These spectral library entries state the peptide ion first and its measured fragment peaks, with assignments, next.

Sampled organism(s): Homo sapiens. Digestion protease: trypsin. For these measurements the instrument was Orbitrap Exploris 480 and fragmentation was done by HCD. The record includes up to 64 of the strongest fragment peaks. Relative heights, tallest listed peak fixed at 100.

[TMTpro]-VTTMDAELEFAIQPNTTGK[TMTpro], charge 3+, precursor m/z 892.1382
1052.526:100 [b7]
852.447:63 [b5]
921.531:57 [y6]
923.483:45 [b6]
508.342:40 [y2]
120.081:39 [immonium F]
462.245:32
606.379:31 [b3]
737.420:27 [b4]
526.766:27
243.135:25 [int. EL]
404.283:24 [b1]
550.298:21
710.437:20 [y4]
451.320:20 [y1]
505.331:20 [b2]
1294.655:18 [b9]
426.725:18
2469.056:18
305.215:18 [cleaved tag]
609.388:17 [y3]
607.854:16
201.087:16 [int. AE]
226.662:14
212.103:14 [int. PN]
1165.612:14 [b8]
226.670:14
2386.520:12
2387.364:12
323.226:11
761.395:11
1923.192:10
360.711:10
2388.258:10
388.290:10
230.171:10
110.072:10
617.260:9
2383.469:9
156.077:9
583.305:9
307.837:9
474.413:9
157.134:8
403.738:8 [y5-H2O++]
189.181:8
136.076:8
1013.862:8
450.986:8
652.480:8
439.996:8
253.579:8
304.993:8
113.032:7
180.113:7
115.355:7
Probability: 0.99

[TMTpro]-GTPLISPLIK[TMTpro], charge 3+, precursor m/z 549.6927
451.320:100 [y1]
673.420:89 [b4]
463.284:81 [b2]
564.404:62 [y2]
183.149:44 [int. PL-CO]
645.427:28 [a4]
211.144:25 [int. PL]
136.076:21
185.092:20 [int. SP]
677.489:20 [y3]
305.214:19 [cleaved tag]
120.081:19
774.542:18 [y4]
631.409:17
157.097:17 [int. SP-CO]
230.170:17
445.274:15 [b2-H2O]
786.505:14 [b5]
404.283:13
280.672:12
560.372:11
298.177:11 [int. ISP]
362.237:10 [b1]
418.298:10
201.124:10 [int. IS]
323.225:10
855.526:10 [b6-H2O]
110.071:10
233.181:9
730.478:9
435.289:9 [a2]
266.675:8
873.535:8 [b6]
388.288:8
802.444:8
649.350:8
419.257:8
603.420:7
762.431:7
519.346:7
672.421:7
406.261:7
463.310:7
226.665:6
450.318:6
348.190:6
861.577:5 [y5]
212.103:5
271.667:5
280.165:5 [int. ISP-H2O]
276.167:5
732.462:5
147.077:5
462.282:5
602.422:5
230.114:5
387.774:5 [y4++]
461.305:5
731.465:5
232.177:4
559.354:4
533.326:4
187.072:4
687.415:4
Probability: 0.99